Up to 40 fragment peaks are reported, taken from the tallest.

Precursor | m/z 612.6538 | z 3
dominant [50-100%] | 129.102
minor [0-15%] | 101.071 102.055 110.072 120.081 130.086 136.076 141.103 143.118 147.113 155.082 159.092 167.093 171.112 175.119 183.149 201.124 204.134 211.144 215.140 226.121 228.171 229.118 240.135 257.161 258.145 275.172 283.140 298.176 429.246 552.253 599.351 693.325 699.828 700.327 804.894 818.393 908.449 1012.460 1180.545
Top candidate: VKPISLADH(+57.02)C(+57.02)TQPGQK [about even, 40%]
What each peak is: 147.11 (y1), 275.17 (y2), 429.25 (y4), 1012.46 (y8), 699.83 (y12²⁺), 804.89 (y14²⁺), 228.17 (b2), 129.10 (y1-H2O), 130.09 (y1-NH3), 257.16 (y2-H2O), 258.15 (y2-NH3), 211.14 (b2-NH3), 283.14 (int(QPG)), 298.18 (int(PIS)), 101.07 (imm Q), 110.07 (imm H), 700.33 (y12²⁺ isotope)

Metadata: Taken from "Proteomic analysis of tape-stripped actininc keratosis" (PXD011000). The specimen is from Homo sapiens. Tape-stripped stratum corneum; RapiGest extraction with sonication and heating, TCEP reduction, iodoacetamide alkylation, trypsin digestion, Oasis HLB desalting; label-free LC-MS/MS on Q Exactive. Experimental condition: material: skin stratum corneum (tape strip); clinical group: actinic keratosis lesion. The proteins were cleaved with trypsin. The instrument was Q Exactive, and the fragmentation method was HCD.